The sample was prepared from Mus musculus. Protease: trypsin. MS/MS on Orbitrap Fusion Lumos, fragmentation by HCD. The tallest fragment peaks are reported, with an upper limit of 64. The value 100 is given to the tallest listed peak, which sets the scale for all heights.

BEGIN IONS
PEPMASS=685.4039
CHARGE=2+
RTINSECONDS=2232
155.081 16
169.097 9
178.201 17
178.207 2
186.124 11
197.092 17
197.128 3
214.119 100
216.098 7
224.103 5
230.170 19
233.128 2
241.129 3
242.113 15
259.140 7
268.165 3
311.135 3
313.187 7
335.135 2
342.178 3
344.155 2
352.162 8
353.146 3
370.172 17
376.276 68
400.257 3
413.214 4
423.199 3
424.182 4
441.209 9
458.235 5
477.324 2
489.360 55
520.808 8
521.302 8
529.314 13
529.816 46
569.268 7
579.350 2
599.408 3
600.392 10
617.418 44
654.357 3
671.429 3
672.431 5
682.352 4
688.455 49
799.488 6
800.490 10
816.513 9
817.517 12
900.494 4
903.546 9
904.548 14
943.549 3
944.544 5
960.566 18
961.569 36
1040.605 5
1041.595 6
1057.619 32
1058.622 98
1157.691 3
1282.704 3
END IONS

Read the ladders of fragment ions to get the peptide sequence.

Neutral mass 1368.793 Da (precursor m/z 685.4039, 2+).

y-ion series, C-terminus onward, starting at 19.018 (water plus a proton):
y1 376.276: +357.258 = K(+229.16)
y2 489.360: +113.084 = L/I
y3 617.418: +128.058 = Q
y4 688.455: +71.037 = A
y5 816.513: +128.058 = Q
y6 903.546: +87.033 = S
y7 960.566: +57.020 = G
y8 1057.619: +97.053 = P
MH+ exceeds the last y ion by 312.18, corresponding to a gap that this step does not resolve

b ions in order from the N-terminus, measured from a proton (1.007):
b2 214.119: +213.112 = a gap (could be G + R, or N + V, in either order)
b3 313.187: +99.068 = V
b? 682.352: +369.165 = a gap that this step does not resolve

From these steps alone: {213.112}VPGSQAQLK[+229.1629]. L is written for L/I.

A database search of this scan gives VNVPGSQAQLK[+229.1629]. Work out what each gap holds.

Gap 213.112 -> VN (213.111)
The peptide's calculated mass is 1368.793 Da.

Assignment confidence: 99%
Ion assignments: b2 at 214.119, y1 at 376.276, y2 at 489.360, y4 at 688.455, y3 at 617.418, y8 at 1057.619, tag ion at 230.170, y7 at 960.566, int PGSQ at 370.172, b2-NH3 at 197.092, int PG at 155.081, int PGS at 242.113, y8++ at 529.314, a2 at 186.124, y3-NH3 at 600.392, y6 at 903.546, int PGSQA at 441.209, y5 at 816.513, int SQ at 216.098, b3 at 313.187, int PGSQAQ at 569.268, y5-NH3 at 799.488, int PGS-H2O at 224.103, b7 at 682.352, y3-H2O at 599.408, y7-NH3 at 943.549, y4-NH3 at 671.429, a7 at 654.357, int VP at 197.128, int GSQA at 344.155